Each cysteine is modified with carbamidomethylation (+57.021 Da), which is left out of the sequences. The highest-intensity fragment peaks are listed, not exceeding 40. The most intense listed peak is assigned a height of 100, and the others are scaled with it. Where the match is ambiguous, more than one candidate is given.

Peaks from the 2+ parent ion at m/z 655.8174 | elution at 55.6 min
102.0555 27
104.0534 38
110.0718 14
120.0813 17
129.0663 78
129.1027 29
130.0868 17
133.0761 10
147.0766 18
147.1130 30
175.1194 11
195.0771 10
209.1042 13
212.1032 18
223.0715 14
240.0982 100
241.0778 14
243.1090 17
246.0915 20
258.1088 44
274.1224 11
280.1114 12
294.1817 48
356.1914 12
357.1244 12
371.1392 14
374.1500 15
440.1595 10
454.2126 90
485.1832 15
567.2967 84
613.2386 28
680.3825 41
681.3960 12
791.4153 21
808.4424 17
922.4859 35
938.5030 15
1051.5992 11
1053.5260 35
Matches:
- EQMNQILCFK (confidence 99%)
PTMs: only the fixed ones; Formula: C56H91N15O17S2; Calculated mass: 1309.6159 Da; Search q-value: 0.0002; Measured neutral mass: 1309.620 Da; Order not shown by the fragments: E1-Q2
Fragment assignments: 147.11 = y1, 294.18 = y2, 454.21 = y3, 567.30 = y4, 680.38 = y5, 808.44 = y6, 922.49 = y7, 1053.53 = y8, 258.11 = b2, 129.10 = y1-H2O, 130.09 = y1-NH3, 791.42 = y6-NH3, 240.10 = b2-H2O, 371.14 = b3-H2O, 485.18 = b4-H2O, 613.24 = b5-H2O, 102.06 = a1, 243.11 = internal NQ, 246.09 = internal MN, 274.12 = internal LC, 356.19 = internal NQI, 374.15 = internal QMN, 104.05 = immonium M, 120.08 = immonium F

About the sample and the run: Species sampled: Drosophila melanogaster. Conditions of this sample: material: flight muscle. Proteins were subjected to digestion with trypsin. Measured on Q Exactive HF (HCD).